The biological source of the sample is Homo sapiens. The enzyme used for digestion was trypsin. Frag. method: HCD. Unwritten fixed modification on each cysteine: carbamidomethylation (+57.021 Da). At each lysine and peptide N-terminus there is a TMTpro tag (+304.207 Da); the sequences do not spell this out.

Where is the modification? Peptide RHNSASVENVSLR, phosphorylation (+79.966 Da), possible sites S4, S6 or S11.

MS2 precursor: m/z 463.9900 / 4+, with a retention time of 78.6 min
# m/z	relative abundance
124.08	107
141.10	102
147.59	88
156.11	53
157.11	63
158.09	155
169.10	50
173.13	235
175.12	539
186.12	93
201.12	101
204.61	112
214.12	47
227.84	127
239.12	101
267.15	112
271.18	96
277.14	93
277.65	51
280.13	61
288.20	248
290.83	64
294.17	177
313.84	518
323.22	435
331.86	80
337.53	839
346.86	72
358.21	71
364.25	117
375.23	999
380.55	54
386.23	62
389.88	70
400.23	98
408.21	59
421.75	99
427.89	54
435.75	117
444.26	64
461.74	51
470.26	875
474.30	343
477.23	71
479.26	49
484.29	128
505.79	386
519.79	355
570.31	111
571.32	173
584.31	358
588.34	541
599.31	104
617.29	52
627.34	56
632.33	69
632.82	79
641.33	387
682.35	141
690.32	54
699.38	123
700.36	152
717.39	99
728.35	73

The modification resides on S6; written in full, RHNSAS[+79.9663]VENVSLR. The observation of b(4)^3 at 267.15, b(4)^2 at 400.23 and b(5)^2 at 435.75 is consistent with S6 and inconsistent with S4. Compatible with y(3) at 375.23, y(4) at 474.30 and y(5) at 588.34: S6. Not compatible: S11.

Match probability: 98%
Peak annotations:
157.11: y(1)-H2O
158.09: y(1)-NH3
173.13: int(SL-CO)
175.12: y(1)
186.12: int(NV-CO)
201.12: int(SL)
214.12: int(NV)
267.15: b(4)^3
271.18: y(2)-NH3
288.20: y(2)
290.83: b(5)^3
358.21: y(3)-NH3
375.23: y(3)
400.23: b(4)^2
435.75: b(5)^2
470.26: b(6)-H3PO4^2
474.30: y(4)
519.79: b(7)-H3PO4^2
571.32: y(5)-NH3
584.31: b(8)-H3PO4^2
588.34: y(5)
641.33: b(9)-H3PO4^2
690.32: b(9)^2
699.38: y(6)-H2O
700.36: y(6)-NH3
717.39: y(6)